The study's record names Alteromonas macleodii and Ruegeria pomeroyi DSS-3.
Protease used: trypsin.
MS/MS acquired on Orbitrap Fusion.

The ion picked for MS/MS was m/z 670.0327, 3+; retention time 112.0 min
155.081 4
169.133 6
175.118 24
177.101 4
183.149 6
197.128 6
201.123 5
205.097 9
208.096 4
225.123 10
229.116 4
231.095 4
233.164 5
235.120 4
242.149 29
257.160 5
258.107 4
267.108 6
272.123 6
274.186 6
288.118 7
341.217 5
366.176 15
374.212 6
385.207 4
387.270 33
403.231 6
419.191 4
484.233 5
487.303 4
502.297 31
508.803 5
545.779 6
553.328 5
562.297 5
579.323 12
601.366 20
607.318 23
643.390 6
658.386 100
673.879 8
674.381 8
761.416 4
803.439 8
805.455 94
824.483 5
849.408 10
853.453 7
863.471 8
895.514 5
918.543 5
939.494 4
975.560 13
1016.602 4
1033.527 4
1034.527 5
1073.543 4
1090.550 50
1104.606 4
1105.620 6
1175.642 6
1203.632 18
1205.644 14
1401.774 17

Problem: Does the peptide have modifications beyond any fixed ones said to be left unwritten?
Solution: Modifications to report: none.

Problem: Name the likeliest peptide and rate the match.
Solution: LQVEHPVTEGIFGVDLVR
ID confidence: 99%

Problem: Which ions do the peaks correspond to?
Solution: {"175.12": "y1", "274.19": "y2", "387.27": "y3", "502.30": "y4", "601.37": "y5", "658.39": "y6", "805.46": "y7", "403.23": "y7 2+", "918.54": "y8", "975.56": "y9", "1104.61": "y10", "1205.64": "y11", "1401.77": "y13", "242.15": "b2", "341.22": "b3", "607.32": "b5", "803.44": "b7", "1033.53": "b9", "1090.55": "b10", "545.78": "b10 2+", "1203.63": "b11", "257.16": "y2-NH3", "939.49": "y17-NH3 2+", "225.12": "b2-NH3", "579.32": "a5", "1175.64": "a11", "169.13": "int(PV-CO)", "177.10": "int(FG-CO)", "197.13": "int(PV)", "201.12": "int(VT)", "205.10": "int(FG)", "229.12": "int(VE)", "231.10": "int(TE)", "235.12": "int(HP)", "267.11": "int(EH)", "272.12": "int(GVD)", "288.12": "int(TEG)", "366.18": "int(VEH)", "385.21": "int(GVDL)", "419.19": "int(FGVD)"}
Further peaks fit a co-eluting peptide: VKAGYDFGPVLGYGVLGAAR, charge 3, m/z 670.70; its peaks: y4 374.21, y7 643.39, y9 863.47, b10 1034.53